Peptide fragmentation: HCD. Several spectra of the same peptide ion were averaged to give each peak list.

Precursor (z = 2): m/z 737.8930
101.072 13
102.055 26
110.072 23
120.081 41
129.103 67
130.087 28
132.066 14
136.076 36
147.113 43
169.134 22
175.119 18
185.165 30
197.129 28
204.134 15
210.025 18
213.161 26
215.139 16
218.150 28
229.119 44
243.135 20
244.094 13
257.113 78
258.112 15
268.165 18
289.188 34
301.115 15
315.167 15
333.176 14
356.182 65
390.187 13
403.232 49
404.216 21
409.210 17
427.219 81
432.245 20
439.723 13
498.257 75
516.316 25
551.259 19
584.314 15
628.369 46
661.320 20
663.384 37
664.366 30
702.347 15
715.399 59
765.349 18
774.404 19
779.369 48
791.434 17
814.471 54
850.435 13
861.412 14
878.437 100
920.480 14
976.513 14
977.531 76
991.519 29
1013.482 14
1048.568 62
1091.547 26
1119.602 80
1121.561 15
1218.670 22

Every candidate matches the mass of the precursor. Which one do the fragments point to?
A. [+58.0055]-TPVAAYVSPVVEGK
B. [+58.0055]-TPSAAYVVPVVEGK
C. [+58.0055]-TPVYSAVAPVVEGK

Chosen: A ([+58.0055]-TPVAAYVSPVVEGK). Compare the matched b and y ions: 16 for A, 7 for B and 9 for C.

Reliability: 99%
Fragment ions: 427.219 [b4+], 1119.602 [y11+], 257.113 [b2+], 977.531 [y9+], 498.257 [b5+], 129.103 [y1-H2O+], 356.182 [b3+], 1048.568 [y10+], 715.399 [y7+], 814.471 [y8+], 628.369 [y6+], 229.119 [a2+], 147.113 [y1+], 136.076 [imm. Y], 130.087 [y1-NH3+], 197.129 [internal PV], 102.055 [imm. E], 1218.670 [y12+], 169.134 [internal PV-CO], 661.320 [b6+], 432.245 [y4+], 268.165 [internal PVA], 409.210 [b4-H2O+], 204.134 [y2+], 315.167 [y3-H2O+], 258.112 [b2+ iso1], 132.066 [a1+], 333.176 [y3+]